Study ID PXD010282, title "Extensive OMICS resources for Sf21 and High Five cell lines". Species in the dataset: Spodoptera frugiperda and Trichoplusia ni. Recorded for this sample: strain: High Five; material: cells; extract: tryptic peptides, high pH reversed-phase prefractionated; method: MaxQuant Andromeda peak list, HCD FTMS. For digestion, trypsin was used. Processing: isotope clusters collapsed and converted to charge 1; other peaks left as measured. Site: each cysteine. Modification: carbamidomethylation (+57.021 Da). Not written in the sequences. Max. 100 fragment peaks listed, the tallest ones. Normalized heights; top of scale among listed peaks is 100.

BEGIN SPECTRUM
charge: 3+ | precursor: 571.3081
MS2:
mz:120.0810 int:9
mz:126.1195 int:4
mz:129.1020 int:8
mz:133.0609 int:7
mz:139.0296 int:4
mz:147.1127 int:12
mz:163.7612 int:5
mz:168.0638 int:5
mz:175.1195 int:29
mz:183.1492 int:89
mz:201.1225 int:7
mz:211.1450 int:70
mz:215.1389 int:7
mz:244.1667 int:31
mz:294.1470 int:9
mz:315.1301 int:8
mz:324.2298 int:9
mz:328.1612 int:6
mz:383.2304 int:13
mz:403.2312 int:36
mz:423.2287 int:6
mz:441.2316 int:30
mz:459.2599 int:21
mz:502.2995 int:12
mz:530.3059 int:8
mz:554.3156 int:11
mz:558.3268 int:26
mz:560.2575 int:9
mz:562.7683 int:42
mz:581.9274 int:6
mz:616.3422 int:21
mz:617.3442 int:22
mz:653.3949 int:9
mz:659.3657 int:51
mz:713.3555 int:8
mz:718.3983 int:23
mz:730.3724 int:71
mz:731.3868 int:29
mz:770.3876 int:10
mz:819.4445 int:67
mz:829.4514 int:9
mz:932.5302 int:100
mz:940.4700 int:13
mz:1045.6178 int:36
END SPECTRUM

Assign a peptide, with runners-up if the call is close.
1. TPIQ(deam)IVGDDLTVTNPK	good, 95%

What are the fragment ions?
y6+ 659.3657
y2+ 244.1667
b4+ 441.2316
y5+ 558.3268
y4+ 459.2599
b9+ 940.4700
y1+ 147.1127
b5+ 554.3156
b6+ 653.3949
y1-H2O+ 129.1020
b4-H2O+ 423.2287

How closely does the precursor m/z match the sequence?
Computed m/z 571.3086, giving -0.9 ppm error.

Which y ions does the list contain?
y1, y2, y4, y5 and y6.

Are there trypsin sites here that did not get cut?
Missed sites: 0.